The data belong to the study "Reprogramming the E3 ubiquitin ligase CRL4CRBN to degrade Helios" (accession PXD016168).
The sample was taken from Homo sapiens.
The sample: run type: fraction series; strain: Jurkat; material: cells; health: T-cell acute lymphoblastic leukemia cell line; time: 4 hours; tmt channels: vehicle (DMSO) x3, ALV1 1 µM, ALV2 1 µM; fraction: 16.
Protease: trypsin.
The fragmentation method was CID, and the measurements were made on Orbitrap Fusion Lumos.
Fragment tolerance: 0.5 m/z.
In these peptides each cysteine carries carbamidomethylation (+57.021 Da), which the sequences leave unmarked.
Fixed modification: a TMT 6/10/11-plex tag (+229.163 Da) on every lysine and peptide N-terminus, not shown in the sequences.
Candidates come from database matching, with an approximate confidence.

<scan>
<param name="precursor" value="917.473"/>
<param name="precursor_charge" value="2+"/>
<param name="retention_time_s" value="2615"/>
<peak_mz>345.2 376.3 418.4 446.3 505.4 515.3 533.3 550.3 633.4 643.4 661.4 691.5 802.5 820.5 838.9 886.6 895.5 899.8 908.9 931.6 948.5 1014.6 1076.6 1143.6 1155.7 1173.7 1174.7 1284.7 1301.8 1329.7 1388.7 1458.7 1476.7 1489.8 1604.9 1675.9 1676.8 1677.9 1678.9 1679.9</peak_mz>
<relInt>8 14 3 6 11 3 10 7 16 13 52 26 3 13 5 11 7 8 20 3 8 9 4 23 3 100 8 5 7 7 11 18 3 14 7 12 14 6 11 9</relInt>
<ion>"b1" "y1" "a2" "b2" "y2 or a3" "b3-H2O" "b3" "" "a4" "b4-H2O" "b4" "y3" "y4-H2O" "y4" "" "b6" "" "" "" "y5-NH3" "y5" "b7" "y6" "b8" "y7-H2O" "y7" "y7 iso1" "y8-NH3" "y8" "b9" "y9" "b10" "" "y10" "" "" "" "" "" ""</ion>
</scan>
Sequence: DTSQPQQEWEK
P(correct): 0.99
Modifications: only the fixed ones | Chemical formula: C74[13C]8H126N18[15N]2O27 | Calculated mass: 1832.9310 Da | Intensity explained: 79% | Bonds covered: 10 of 10 | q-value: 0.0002 | Source protein: FK506-binding protein-like (FKBPL, Q9UIM3) | Protein's organism: Homo sapiens | Neutral mass: 1832.931 Da | Residues whose order the peaks leave open: none